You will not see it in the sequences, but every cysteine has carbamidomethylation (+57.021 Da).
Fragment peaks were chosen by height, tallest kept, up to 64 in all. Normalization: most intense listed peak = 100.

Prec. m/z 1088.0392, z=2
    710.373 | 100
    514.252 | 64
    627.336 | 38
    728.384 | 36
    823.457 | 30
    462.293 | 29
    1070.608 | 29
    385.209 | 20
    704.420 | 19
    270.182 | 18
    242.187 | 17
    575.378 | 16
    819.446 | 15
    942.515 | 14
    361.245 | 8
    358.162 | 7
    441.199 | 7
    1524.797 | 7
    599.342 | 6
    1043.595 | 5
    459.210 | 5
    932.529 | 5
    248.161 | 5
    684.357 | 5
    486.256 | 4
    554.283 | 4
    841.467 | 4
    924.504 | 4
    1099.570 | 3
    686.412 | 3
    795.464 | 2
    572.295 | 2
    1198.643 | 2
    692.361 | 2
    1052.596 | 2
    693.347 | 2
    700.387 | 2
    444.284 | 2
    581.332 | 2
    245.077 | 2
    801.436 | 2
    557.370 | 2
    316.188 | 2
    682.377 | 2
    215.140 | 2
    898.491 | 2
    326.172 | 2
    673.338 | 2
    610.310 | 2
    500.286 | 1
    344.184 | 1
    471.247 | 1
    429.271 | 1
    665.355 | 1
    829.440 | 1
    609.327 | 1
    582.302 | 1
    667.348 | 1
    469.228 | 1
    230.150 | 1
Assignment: NFSSTNPTQVNGVTIDEPVR, probability 40%
Precursor neutral mass: 2174.064 Da
Assignments: 326.172 [int(EPV)], 358.162 [int(IDE)], 441.199 [int(DEPV)], 459.210 [int(TIDE)], 500.286 [y4], 710.373 [y6-H2O], 728.384 [y6], 829.440 [y7], 1099.570 [y10], 1198.643 [y11], 1524.797 [y14]

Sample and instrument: Species: Mus musculus. Proteolytic enzyme: trypsin. The measurements were made on Orbitrap Fusion Lumos. Processing: isotope clusters collapsed and converted to charge 1; other peaks left as measured.